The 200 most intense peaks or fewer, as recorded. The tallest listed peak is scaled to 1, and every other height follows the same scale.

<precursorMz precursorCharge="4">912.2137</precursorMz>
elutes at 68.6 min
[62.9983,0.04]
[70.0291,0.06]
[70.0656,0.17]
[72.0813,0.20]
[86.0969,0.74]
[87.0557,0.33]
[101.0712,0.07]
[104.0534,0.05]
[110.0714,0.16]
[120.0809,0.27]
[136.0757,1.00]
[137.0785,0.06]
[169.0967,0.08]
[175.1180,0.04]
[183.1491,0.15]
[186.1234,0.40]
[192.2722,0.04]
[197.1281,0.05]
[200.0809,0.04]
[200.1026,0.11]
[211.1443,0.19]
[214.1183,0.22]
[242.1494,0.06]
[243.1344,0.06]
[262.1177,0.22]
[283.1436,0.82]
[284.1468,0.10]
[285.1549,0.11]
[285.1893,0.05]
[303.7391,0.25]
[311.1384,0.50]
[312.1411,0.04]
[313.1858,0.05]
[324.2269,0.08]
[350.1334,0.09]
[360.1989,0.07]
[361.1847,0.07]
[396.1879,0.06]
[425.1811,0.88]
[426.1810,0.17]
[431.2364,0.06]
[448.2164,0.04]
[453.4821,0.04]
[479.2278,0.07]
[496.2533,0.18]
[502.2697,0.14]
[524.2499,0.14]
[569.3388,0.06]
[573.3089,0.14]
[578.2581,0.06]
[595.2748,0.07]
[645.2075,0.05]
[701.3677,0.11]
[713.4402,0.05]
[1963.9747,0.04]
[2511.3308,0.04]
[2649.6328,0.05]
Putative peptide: YFNVAGAIEDGSIGEDHGPETHLVPIILQAAAGQR (90%)
Theoretical neutral mass: 3644.8223 Da
Backbone bonds with an ion: 10 of 34
Organism: Fructobacillus tropaeoli
Residues whose order the peaks leave open: Y1-F2, A5-V24, P25-L28, G33-Q34
Annotated peaks:
mz,ion
70.07,Imm-P
72.08,Imm-V
86.10,Imm-L/I
87.06,Imm-N
101.07,Imm-Q
110.07,Imm-H
120.08,Imm-F
136.08,Imm-Y
137.08,Imm-Y isotope
175.12,y1
183.15,int(PI-CO)
186.12,int(NV-CO)
197.13,int(VP)
200.10,int(QA)
211.14,int(PI)
214.12,int(NV)
242.15,int(LQ)
243.13,int(IE)
262.12,int(FN)
283.14,a2
284.15,a2 isotope
285.15,int(NVA)
311.14,b2
312.14,b2 isotope
313.19,int(LQA)
324.23,int(PII)
360.20,y3
361.18,int(FNV)
425.18,b3
426.18,b3 isotope
431.24,y4
496.25,a4
502.27,y5
524.25,b4
569.34,y11++
573.31,y6
578.26,b5-NH3
701.37,y7

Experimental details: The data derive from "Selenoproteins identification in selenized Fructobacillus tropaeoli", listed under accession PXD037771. Sampled organism(s): Fructobacillus tropaeoli. Conditions of this sample: strain: CRL 2034; material: cell-free extract; medium: MRSf; time: 24 h growth; extract: size-exclusion chromatography selenium peak fraction, trypsin digest. Protein cleavage by trypsin. Spectra were recorded on Q Exactive HF using HCD fragmentation.